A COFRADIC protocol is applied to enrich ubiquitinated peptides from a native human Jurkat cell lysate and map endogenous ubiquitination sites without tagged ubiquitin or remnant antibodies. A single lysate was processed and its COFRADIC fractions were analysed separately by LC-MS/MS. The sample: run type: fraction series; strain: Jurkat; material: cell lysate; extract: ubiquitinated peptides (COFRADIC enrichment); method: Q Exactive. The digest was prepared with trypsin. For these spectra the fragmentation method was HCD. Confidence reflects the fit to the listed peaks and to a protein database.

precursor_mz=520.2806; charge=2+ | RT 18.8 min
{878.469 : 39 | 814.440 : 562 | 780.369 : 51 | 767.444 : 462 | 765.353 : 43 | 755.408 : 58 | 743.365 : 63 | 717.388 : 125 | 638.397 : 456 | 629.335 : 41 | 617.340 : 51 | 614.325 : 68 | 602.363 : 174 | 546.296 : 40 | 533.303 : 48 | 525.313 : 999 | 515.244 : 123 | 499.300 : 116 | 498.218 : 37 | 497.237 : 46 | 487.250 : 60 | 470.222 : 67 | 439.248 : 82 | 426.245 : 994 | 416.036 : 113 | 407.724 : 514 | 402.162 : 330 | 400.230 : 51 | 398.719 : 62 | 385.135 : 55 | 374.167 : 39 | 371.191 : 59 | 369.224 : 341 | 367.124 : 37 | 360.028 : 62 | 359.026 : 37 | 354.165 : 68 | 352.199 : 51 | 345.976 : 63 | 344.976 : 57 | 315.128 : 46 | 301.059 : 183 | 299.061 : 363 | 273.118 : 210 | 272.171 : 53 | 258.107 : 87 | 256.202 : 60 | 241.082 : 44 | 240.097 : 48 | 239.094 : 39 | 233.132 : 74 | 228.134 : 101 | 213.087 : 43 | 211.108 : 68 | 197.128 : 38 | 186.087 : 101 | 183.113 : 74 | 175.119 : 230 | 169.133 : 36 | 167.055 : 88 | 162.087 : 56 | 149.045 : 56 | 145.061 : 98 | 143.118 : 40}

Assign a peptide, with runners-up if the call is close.
SGQQ[+0.9840]IVGPPR (99%)

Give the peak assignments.
b2 145.061
y1 175.119
int. GQ 186.087
int. QQ[+0.9840] 258.107
y2 272.171
b3 273.118
int. GQQ[+0.9840] 315.128
y3-NH3 352.199
y3 369.224
int. QQ[+0.9840]I 371.191
a4 374.167
b4-NH3 385.135
b4 402.162
y4 426.245
a5 487.250
b5-H2O 497.237
b5-NH3 498.218
b5 515.244
y5 525.313
y6 638.397
y7 767.444
y8-NH3 878.469

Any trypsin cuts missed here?
No, none.

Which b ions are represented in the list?
b2, b3, b4 and b5.

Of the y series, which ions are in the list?
y1, y2, y3, y4, y5, y6 and y7.

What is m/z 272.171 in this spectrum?
Peak m/z 272.171 -> y2: the last 2 residues (PR), charge 1+.